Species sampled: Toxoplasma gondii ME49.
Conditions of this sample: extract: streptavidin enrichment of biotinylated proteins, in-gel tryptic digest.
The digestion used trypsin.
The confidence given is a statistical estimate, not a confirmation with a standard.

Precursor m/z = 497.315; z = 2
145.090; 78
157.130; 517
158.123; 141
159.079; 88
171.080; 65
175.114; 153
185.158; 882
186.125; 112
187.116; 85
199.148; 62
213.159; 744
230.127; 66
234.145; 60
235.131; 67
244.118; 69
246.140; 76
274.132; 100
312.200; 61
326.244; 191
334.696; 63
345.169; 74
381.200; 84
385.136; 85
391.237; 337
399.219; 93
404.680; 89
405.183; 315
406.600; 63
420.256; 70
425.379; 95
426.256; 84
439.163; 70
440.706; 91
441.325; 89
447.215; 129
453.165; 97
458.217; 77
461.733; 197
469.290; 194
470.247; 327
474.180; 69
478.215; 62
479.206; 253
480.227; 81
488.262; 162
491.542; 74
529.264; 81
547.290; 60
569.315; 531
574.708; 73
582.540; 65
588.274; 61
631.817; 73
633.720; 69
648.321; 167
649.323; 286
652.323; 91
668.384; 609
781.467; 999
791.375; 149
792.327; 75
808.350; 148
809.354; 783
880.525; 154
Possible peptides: {"IVIVVSHAR": "almost certain"}
Formula: C45H80N14O11 | Intensity explained: 33% | Bonds covered: 4 of 8 | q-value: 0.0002 | Neutral mass: 992.615 Da
Assignments: 213.159 = b_2, 326.244 = b_3, 334.696 = y_6(2+), 391.237 = y_7(2+), 470.247 = y_4, 569.315 = y_5, 668.384 = y_6, 781.467 = y_7